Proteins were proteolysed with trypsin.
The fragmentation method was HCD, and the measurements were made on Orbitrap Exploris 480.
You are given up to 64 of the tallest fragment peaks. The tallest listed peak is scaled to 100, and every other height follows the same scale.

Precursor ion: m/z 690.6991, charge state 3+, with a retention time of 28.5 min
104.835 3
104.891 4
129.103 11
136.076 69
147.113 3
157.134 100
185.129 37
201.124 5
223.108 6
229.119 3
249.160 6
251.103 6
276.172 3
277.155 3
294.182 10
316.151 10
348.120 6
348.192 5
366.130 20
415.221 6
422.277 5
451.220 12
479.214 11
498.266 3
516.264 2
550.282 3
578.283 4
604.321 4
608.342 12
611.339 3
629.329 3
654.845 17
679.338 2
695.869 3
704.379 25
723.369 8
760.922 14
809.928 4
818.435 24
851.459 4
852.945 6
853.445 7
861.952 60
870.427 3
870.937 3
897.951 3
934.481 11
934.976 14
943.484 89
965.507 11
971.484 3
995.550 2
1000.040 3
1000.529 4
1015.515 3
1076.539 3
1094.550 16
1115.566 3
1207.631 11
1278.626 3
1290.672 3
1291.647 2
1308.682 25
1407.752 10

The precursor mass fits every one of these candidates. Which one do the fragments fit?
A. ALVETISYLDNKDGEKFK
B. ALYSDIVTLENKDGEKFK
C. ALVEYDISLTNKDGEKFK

Answer: B (ALYSDIVTLENKDGEKFK). b and y ion matches: 10 for A, 20 for B and 10 for C.

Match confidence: 0.99
Ions assigned: a2+ (157.13); y16++ (943.48); immonium Y (136.08); y15++ (861.95); b2+ (185.13); y11+ (1308.68); y12++ (704.38); y14++ (818.44); YSD internal (366.13); y11++ (654.85); y9+ (1094.55); y13++ (760.92); y16-NH3++ (934.98); y5+ (608.34); y10+ (1207.63); y16-H2O++ (934.48); y8+ (965.51); LYSD internal (479.21); y1-H2O+ (129.10); y2+ (294.18); y12+ (1407.75); SDI internal (316.15); y6+ (723.37); y15-NH3++ (853.45); YSD-H2O internal (348.12); YS-CO internal (223.11); YS internal (251.10); y15-H2O++ (852.95); SDIV internal (415.22); VT internal (201.12); y3+ (422.28); b3+ (348.19); y7+ (851.46); y10++ (604.32); y14-NH3++ (809.93); y1+ (147.11); y9-H2O+ (1076.54); y12-NH3++ (695.87); DI internal (229.12); y2-H2O+ (276.17); y2-NH3+ (277.16); y11-H2O+ (1290.67); y11-NH3+ (1291.65)